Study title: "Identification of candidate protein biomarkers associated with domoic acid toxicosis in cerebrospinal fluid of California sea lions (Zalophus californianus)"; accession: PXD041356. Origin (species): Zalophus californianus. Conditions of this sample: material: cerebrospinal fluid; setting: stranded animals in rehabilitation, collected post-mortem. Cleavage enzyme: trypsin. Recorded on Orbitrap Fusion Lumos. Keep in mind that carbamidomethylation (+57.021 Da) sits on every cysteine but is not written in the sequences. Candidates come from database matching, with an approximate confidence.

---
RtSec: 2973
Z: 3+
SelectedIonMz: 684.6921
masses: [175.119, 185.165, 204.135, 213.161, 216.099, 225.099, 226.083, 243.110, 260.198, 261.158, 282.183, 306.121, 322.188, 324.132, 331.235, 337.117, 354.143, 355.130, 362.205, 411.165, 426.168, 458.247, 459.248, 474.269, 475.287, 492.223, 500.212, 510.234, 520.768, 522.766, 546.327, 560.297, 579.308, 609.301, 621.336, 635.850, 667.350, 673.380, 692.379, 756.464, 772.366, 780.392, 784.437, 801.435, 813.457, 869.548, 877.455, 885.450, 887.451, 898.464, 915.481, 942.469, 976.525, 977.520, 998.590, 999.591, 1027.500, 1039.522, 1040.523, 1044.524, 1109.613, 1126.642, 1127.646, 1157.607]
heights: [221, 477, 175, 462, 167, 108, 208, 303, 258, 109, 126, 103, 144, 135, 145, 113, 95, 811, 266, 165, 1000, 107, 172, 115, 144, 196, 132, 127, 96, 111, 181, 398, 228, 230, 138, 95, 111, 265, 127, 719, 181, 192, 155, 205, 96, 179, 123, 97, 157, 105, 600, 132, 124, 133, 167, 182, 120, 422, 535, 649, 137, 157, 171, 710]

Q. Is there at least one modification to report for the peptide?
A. No modifications to list.

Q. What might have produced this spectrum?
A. GEHSVVYLKPSYAFGNVGK (confidence 99%)

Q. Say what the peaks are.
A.
y2 204.14
b3-H2O 306.12
b3 324.13
b4 411.17
y5 474.27
b5-H2O 492.22
b5 510.23
b6 609.30
y6 621.34
y7 692.38
b7 772.37
b8 885.45
y9 942.47
y10 1039.52
y10 M+1 1040.52

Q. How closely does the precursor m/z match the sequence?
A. Theory gives m/z 684.6898; the error is then +3.3 ppm.

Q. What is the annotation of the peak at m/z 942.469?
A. For m/z 942.469, the assignment is y9: the last 9 residues (SYAFGNVGK), charge 1+.

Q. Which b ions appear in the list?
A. b3, b4, b5, b6, b7 and b8.

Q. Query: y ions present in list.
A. y2, y5, y6, y7, y9 and y10.